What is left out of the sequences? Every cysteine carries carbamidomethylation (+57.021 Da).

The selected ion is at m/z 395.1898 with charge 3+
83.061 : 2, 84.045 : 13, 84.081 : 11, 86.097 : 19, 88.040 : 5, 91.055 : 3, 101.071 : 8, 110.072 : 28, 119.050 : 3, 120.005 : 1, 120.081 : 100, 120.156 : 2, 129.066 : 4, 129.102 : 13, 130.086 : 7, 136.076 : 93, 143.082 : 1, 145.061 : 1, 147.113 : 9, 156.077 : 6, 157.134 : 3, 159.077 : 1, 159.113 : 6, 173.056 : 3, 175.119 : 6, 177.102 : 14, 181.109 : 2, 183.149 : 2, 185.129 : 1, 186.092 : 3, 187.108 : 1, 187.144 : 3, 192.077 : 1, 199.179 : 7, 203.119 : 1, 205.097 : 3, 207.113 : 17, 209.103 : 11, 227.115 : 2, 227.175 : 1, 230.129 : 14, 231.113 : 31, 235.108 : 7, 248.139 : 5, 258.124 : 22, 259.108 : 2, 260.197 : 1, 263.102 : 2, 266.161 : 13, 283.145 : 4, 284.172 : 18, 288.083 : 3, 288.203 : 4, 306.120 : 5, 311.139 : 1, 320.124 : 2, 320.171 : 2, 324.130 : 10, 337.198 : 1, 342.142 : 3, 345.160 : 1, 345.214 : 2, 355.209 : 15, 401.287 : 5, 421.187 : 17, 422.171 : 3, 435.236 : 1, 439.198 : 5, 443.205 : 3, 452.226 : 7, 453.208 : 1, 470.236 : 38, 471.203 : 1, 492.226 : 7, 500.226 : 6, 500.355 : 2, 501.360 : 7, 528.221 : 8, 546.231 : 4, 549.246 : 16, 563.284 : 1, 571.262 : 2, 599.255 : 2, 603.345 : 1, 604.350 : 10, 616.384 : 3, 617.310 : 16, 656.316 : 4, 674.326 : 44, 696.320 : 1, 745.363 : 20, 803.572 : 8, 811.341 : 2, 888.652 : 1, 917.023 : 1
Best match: QFYAGFDAHK
ID confidence: 0.99
Lower-ranked matches: none found
Chemical formula: C56H74N14O15 | Monoisotopic mass: 1182.5458 Da | Matched intensity: 74% | Backbone bonds with an ion: 7 of 9 | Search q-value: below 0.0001 | Order not shown by the fragments: Q1-Y3
Fragment ions: 147.113 = y_1, 284.172 = y_2, 355.209 = y_3, 470.236 = y_4, 617.310 = y_5, 674.326 = y_6, 745.363 = y_7, 439.198 = b_3, 129.102 = y_1-H2O, 130.086 = y_1-NH3, 266.161 = y_2-H2O, 337.198 = y_3-H2O, 452.226 = y_4-H2O, 453.208 = y_4-NH3, 656.316 = y_6-H2O, 258.124 = b_2-H2O, 259.108 = b_2-NH3, 421.187 = b_3-H2O, 422.171 = b_3-NH3, 492.226 = b_4-H2O, 549.246 = b_5-H2O, 696.320 = b_6-H2O, 811.341 = b_7-H2O, 101.071 = a_1, 248.139 = a_2, 129.066 = internal AG, 177.102 = internal GF-CO, 181.109 = internal AH-CO, 205.097 = internal GF, 207.113 = internal YA-CO, 209.103 = internal AH, 235.108 = internal YA, 263.102 = internal FD, 283.145 = internal FY-CO, 311.139 = internal FY, 320.124 = internal GFD, 324.130 = internal DAH, 84.045 = imm(Q-NH3), 84.081 = imm(K-NH3), 88.040 = imm(D), 110.072 = imm(H), 120.081 = imm(F), 136.076 = imm(Y)

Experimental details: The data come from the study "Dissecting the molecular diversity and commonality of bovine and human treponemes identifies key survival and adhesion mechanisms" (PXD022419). Sample conditions: organism: Treponema phagedenis; material: cell pellet. The proteins had been digested by trypsin. For these measurements the instrument was Q Exactive.